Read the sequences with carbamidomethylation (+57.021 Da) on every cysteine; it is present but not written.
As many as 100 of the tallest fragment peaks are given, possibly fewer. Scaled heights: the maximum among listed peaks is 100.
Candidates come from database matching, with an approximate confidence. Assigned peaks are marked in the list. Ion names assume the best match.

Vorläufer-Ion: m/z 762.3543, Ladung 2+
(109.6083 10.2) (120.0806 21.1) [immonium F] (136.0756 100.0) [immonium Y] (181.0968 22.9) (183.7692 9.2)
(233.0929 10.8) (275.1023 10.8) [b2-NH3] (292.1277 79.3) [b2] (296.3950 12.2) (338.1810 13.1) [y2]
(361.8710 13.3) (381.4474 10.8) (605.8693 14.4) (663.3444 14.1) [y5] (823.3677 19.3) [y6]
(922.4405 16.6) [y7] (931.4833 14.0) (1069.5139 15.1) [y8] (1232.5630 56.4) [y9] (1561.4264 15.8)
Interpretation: YQYFVCPVEYR (very strong, 99%)
Intensity explained: 72% | Protein match: Phosphatidate cytidylyltransferase 1 (Cds1, P98191) | Residues: 301-311 | Observed mass: 1522.694 Da

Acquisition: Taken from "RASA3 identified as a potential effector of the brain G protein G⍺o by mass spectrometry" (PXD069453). The sample comes from Mus musculus. The sample: material: whole brain lysate immunoprecipitate; treatment: control IgG IP; extract: gel plug in-gel tryptic digest. The protein sample was treated with trypsin for digestion. Recorded with HCD fragmentation (instrument: Q Exactive Plus).